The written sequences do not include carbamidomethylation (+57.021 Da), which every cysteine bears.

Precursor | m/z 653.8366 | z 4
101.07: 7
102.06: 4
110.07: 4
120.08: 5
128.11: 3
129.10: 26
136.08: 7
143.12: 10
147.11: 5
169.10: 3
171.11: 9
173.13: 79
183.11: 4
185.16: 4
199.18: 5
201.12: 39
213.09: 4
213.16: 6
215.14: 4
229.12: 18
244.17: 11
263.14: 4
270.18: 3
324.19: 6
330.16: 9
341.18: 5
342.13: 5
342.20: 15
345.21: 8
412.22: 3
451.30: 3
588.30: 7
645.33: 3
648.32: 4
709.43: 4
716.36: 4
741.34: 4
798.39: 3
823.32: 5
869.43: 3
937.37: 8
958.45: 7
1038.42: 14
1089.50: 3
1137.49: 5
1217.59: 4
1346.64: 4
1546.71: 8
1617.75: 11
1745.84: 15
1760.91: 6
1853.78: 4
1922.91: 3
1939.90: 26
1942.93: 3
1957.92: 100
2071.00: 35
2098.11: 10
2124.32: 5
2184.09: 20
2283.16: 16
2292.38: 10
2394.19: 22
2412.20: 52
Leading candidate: TVEVLLPDKAAEEKMNQQGADTPK 0.99
Mass error: +0.4 ppm
Explained intensity: 79%
Backbone bonds with an ion: 17 of 23
Protein's organism: Mus musculus
Peak annotations: 147.11: y_1 | 244.17: y_2 | 345.21: y_3 | 588.30: y_6 | 716.36: y_7 | 958.45: y_9 | 1089.50: y_10 | 1217.59: y_11 | 1346.64: y_12 | 1546.71: y_14 | 1617.75: y_15 | 1745.84: y_16 | 1957.92: y_18 | 2071.00: y_19 | 2184.09: y_20 | 2283.16: y_21 | 2412.20: y_22 | 201.12: b_2 | 330.16: b_3 | 129.10: y_1-H2O | 1939.90: y_18-H2O | 2394.19: y_22-H2O | 183.11: b_2-H2O | 173.13: a_2 | 185.16: internal VL-CO | 213.09: internal PD | 213.16: internal VL | 229.12: internal VE | 324.19: internal EVL-H2O | 341.18: internal PDK | 342.20: internal EVL | 412.22: internal PDKA | 101.07: imm Q | 102.06: imm E

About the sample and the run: Sample origin: Mus musculus. The workflow contained no protease digestion step. These spectra were measured on Q Exactive.